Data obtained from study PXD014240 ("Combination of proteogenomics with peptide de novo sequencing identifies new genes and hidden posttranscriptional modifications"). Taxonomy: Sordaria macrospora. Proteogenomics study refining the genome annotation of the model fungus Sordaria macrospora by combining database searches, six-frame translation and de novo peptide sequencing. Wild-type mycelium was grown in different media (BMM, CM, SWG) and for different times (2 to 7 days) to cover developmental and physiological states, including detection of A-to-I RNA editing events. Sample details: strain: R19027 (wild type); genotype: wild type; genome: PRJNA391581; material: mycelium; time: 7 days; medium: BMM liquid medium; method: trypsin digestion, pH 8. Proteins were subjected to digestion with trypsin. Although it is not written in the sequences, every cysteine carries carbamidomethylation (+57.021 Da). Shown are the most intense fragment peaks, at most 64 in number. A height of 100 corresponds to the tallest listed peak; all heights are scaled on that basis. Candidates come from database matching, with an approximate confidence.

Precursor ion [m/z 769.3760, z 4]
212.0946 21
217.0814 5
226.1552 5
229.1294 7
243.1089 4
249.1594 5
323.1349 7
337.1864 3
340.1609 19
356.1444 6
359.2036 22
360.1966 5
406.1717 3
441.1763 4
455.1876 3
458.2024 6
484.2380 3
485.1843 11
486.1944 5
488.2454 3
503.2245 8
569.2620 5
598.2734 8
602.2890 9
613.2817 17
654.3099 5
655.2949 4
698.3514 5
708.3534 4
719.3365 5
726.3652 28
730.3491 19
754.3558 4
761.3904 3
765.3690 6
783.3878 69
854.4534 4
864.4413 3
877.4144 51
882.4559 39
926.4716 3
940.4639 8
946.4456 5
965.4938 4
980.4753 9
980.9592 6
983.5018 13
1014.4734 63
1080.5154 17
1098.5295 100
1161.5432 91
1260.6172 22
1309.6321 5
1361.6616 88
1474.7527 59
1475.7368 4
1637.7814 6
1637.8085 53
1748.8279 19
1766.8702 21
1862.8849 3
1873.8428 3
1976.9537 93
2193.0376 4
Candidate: KPEEEIGVTDPNQYITVFHFQNEPSR
Certainty: 99%
Calculated monoisotopic mass: 3073.4781 Da; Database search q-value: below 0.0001; Precursor neutral mass: 3073.475 Da
Interpreted peaks:
  359.2036 y3
  488.2454 y4
  602.2890 y5
  730.3491 y6
  877.4144 y7
  1014.4734 y8
  1161.5432 y9
  1260.6172 y10
  1361.6616 y11
  1474.7527 y12
  1637.8085 y13
  940.4639 y15++
  1976.9537 y16
  2193.0376 y18
  226.1552 b2
  484.2380 b4
  613.2817 b5
  726.3652 b6
  783.3878 b7
  882.4559 b8
  983.5018 b9
  1098.5295 b10
  1309.6321 b12
  1748.8279 y14-NH3
  1862.8849 y15-NH3
  980.4753 y16-NH3++
  337.1864 b3-H2O
  708.3534 b6-H2O
  765.3690 b7-H2O
  864.4413 b8-H2O
  965.4938 b9-H2O
  1080.5154 b10-H2O
  217.0814 internal-TD
  243.1089 internal-NQ
  340.1609 internal-PNQ
  356.1444 internal-PEE
  406.1717 internal-NQY
  455.1876 internal-DPNQ
  485.1843 internal-PEEE
  503.2245 internal-PNQY
  598.2734 internal-PEEEI
  655.2949 internal-PEEEIG